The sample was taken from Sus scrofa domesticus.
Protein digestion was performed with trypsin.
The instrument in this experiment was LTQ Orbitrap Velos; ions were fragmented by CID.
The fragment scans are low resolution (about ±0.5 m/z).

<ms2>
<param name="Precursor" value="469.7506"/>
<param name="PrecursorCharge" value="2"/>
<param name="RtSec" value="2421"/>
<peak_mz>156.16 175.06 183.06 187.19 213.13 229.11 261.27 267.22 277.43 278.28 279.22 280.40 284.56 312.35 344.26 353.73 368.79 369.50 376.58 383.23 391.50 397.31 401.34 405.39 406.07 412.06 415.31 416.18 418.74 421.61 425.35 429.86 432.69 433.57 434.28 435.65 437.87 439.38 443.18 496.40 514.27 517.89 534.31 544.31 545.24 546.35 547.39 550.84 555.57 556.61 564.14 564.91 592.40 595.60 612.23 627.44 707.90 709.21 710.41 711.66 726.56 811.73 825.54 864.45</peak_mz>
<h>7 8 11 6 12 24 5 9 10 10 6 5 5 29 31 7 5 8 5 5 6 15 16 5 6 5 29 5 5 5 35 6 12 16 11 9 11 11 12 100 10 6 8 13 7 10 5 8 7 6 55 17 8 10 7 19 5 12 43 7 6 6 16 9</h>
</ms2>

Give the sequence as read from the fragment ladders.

The precursor ion at m/z 469.7506 carries charge 2+, so its neutral mass is 937.487 Da.

The y ions, taken from the C-terminus, build up from water plus a proton (19.018):
y1 156.16: +137.14 = H
y2 213.13: +56.97 = G
y3 312.35: +99.22 = V
y4 425.35: +113.00 = L/I
y5 496.40: +71.05 = A
y6 595.60: +99.20 = V
y7 710.41: +114.81 = D
y8 825.54: +115.13 = D
Intact peptide (MH+) less the final y ion: 112.95 = L/I

In the b series, reading runs from the N-terminus and begins at a proton (1.007):
b2 229.11: +228.10 = perhaps D + L/I, or E + V, or M + P, or N + N (order unknown)
b3 344.26: +115.15 = D
b4 443.18: +98.92 = V
b5 514.27: +71.09 = A
b6 627.44: +113.17 = L/I
b7 726.56: +99.12 = V
Last b ion to MH+ minus water: 193.92 = perhaps G + H, or P + P (order unknown)

The matched peptide reads IDDVAIVGH and has a calculated mass of 937.487 Da. The mass differences alone cannot distinguish L from I.

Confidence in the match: almost certain
Assignments:
156.16: y1
213.13: y2
312.35: y3
425.35: y4
496.40: y5
595.60: y6
710.41: y7
825.54: y8
229.11: b2
344.26: b3
443.18: b4
514.27: b5
627.44: b6
726.56: b7